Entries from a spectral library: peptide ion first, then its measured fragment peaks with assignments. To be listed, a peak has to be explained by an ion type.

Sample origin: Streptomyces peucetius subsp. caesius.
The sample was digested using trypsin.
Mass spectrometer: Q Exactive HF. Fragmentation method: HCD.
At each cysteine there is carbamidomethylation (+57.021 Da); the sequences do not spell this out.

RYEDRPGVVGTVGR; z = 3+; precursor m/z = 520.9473
(515.27, 100) [parent-NH3+++]
(175.12, 64) [y1]
(489.28, 58) [y5]
(841.49, 43) [y9]
(499.30, 43) [y10++]
(702.87, 40) [y13++]
(360.67, 36) [b5++]
(564.24, 34) [b4]
(588.35, 32) [y6]
(857.39, 27) [b7-NH3]
(158.09, 26) [y1-NH3]
(615.82, 20) [b11++]
(556.81, 19) [y11++]
(254.15, 18) [PGV internal]
(112.09, 18) [immonium R-NH3]
ID confidence: almost certain, 99%

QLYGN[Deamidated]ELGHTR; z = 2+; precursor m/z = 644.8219
(136.08, 100) [immonium Y]
(214.16, 67) [a2]
(884.42, 59) [y8]
(1047.48, 56) [y9]
(712.38, 54) [y6]
(175.12, 45) [y1]
(583.33, 35) [y5]
(224.14, 33) [b2-H2O]
(470.25, 29) [y4]
(827.40, 27) [y7]
(242.15, 17) [b2]
(276.17, 14) [y2]
(559.25, 13) [b5-H2O]
(110.07, 11) [immonium H]
(405.21, 9) [b3]
(225.12, 9) [b2-NH3]
(347.68, 8) [y6-H2O++]
(442.71, 8) [y8++]
(388.19, 8) [b3-NH3]
(413.23, 7) [y3]
(112.09, 7) [immonium R-NH3]
ID confidence: almost certain, 99%

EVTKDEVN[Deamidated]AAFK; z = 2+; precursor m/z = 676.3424
(129.10, 100) [y1-H2O]
(201.12, 55) [a2]
(120.08, 48) [immonium F]
(894.42, 48) [y8]
(147.11, 37) [y1]
(294.18, 35) [y2]
(230.15, 27) [TK internal]
(130.09, 27) [y1-NH3]
(436.25, 25) [y4]
(562.29, 20) [y10++]
(667.34, 19) [parent-H2O++]
(1123.56, 17) [y10]
(229.12, 15) [b2]
(1022.50, 14) [y9]
(511.76, 13) [y9++]
(365.22, 12) [y3]
(555.28, 11) [b5-H2O]
(551.28, 11) [y5]
(779.39, 9) [y7]
(312.15, 8) [b3-H2O]
(211.11, 8) [b2-H2O]
(650.35, 7) [y6]
(276.17, 7) [y2-H2O]
(212.14, 7) [TK-H2O internal]
(258.11, 6) [N[Deamidated]AA internal]
(573.29, 5) [b5]
(102.06, 5) [a1]
ID confidence: almost certain, 99%

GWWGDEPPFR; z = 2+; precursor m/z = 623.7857
(159.09, 100) [immonium W]
(516.29, 72) [y4]
(817.38, 34) [y7]
(216.11, 30) [a2]
(244.11, 25) [b2]
(645.34, 24) [y5]
(1003.46, 20) [y8]
(175.12, 18) [y1]
(120.08, 9) [immonium F]
(419.24, 8) [y3]
(760.36, 8) [y6]
(499.27, 8) [y4-NH3]
(627.32, 6) [y5-H2O]
(359.14, 4) [WGD internal]
(158.09, 3) [y1-NH3]
(102.06, 3) [immonium E]
ID confidence: almost certain, 98%